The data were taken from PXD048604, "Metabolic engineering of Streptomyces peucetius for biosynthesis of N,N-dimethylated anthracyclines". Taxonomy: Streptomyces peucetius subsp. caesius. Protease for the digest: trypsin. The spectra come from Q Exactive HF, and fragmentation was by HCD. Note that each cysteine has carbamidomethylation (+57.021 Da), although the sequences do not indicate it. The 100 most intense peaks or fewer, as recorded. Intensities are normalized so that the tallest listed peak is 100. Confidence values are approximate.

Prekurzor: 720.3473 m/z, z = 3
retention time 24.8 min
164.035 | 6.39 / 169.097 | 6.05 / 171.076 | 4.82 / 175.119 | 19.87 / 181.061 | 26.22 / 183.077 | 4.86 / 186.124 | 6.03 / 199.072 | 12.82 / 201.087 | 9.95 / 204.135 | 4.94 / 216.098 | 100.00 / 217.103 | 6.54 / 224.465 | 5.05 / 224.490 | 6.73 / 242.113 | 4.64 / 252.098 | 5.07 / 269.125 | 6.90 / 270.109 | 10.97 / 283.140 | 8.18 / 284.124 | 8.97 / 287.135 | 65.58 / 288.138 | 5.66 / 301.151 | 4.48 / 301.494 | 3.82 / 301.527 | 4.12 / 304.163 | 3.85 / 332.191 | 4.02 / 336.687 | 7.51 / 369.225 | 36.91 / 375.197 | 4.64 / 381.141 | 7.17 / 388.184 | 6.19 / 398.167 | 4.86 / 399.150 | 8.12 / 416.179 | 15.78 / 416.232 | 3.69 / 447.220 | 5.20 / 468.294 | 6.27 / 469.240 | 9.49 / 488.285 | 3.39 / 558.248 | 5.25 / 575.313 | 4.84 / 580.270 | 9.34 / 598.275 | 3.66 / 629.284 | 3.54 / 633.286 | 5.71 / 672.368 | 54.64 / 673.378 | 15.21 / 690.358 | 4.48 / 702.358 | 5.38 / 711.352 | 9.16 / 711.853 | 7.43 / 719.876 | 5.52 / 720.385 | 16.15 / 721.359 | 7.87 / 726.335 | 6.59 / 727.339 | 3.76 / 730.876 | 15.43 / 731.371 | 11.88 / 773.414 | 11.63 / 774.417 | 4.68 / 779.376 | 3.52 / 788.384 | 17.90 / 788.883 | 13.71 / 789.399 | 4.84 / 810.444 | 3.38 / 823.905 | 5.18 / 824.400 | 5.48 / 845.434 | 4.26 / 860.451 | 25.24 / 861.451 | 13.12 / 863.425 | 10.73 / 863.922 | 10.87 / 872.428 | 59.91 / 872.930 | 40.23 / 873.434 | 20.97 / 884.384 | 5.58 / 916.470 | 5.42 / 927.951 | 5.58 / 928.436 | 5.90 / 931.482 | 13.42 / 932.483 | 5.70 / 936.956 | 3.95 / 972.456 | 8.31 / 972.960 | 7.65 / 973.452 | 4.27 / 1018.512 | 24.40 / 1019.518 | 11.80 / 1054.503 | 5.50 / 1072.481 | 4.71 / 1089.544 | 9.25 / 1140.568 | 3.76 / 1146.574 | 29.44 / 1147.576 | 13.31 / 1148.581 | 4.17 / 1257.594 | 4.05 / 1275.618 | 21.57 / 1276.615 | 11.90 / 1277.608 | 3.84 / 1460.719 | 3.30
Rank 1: SQAEPADGKEGASASTPSLAER (firm)
Modified residues: none | Error: +2.9 ppm | Share of listed intensity explained: 74% | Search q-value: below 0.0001 | Order not fixed by the main ion series: S1-Q2
Peak annotations: 175.119 y1, 304.163 y2, 375.197 y3, 488.285 y4, 575.313 y5, 672.368 y6, 336.687 y6²⁺, 773.414 y7, 860.451 y8, 931.482 y9, 1018.512 y10, 1089.544 y11, 1146.574 y12, 1275.618 y13, 702.358 y14²⁺, 1460.719 y15, 730.876 y15²⁺, 788.384 y16²⁺, 823.905 y17²⁺, 872.428 y18²⁺, 936.956 y19²⁺, 972.456 y20²⁺, 216.098 b2, 287.135 b3, 416.179 b4, 928.436 b20²⁺, 1257.594 y13-H2O, 779.376 y16-H2O²⁺, 863.425 y18-H2O²⁺, 927.951 y19-H2O²⁺, 199.072 b2-NH3, 269.125 b3-H2O, 270.109 b3-NH3, 398.167 b4-H2O, 399.150 b4-NH3, 388.184 a4, 169.097 internal PA, 183.077 internal AE-H2O, 186.124 internal GK, 201.087 internal AE, 284.124 internal PAD, 469.240 internal PADGK, 217.103 b2 iso1, 288.138 b3 iso1, 731.371 y15²⁺ iso1, 774.417 y7 iso1, 788.883 y16²⁺ iso1, 824.400 y17²⁺ iso1, 861.451 y8 iso1, 863.922 y18-H2O²⁺ iso1, 872.930 y18²⁺ iso1, 873.434 y18²⁺ iso2, 932.483 y9 iso1, 972.960 y20²⁺ iso1, 1019.518 y10 iso1, 1147.576 y12 iso1, 1148.581 y12 iso2, 1276.615 y13 iso1, 1277.608 y13 iso2
Another precursor seems to contribute: AASADNTENVVPPR, charge 2, m/z 720.86; its peaks: 301.151 b4, 369.225 y3, 468.294 y4, 810.444 y7, 1140.568 y10